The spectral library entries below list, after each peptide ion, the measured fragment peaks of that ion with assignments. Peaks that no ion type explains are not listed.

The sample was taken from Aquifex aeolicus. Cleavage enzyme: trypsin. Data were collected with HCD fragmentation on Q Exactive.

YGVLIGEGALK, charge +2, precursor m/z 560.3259
171.113 5 int(IG)
185.165 17 int(VL-CO)
193.097 9 a2
199.181 7 int(LI-CO)
213.159 11 int(VL)
221.092 72 b2
227.175 5 int(LI)
244.093 5 int(GEG)
260.197 11 y2
270.180 9 int(GVL)
292.165 5 a3
315.130 9 int(GEGA)
320.160 75 b3
331.233 4 y3
388.259 18 y4
405.249 14 a4
433.245 16 b4
517.297 8 y5
551.808 4 prec-NH3++
574.319 100 y6
687.403 95 y7
800.487 97 y8
899.558 14 y9
956.576 32 y10
How sure: very high

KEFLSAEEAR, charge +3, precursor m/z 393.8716
158.092 30 y1-NH3
175.119 100 y1
230.150 22 a2
240.134 21 b2-H2O
246.155 66 y2
258.143 38 b2
279.134 70 y5-H2O++
375.196 62 y3
405.212 36 b3
486.230 33 y4-H2O
504.238 73 y4
518.290 31 b4
575.272 34 y5
662.315 20 y6
How sure: very high

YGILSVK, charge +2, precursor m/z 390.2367
171.113 4 int(GI)
193.097 10 a2
199.180 11 int(IL-CO)
201.124 9 int(LS)
221.092 17 b2
227.175 5 int(IL)
246.180 12 y2
284.196 4 int(GIL)
296.196 3 int(ILS-H2O)
314.207 3 int(ILS)
333.213 25 y3
334.177 3 b3
371.229 7 int(GILS)
381.723 2 prec-NH3++
428.285 4 y4-H2O
446.297 33 y4
534.297 7 b5
559.382 22 y5
598.393 2 y6-H2O
616.403 100 y6
How sure: very high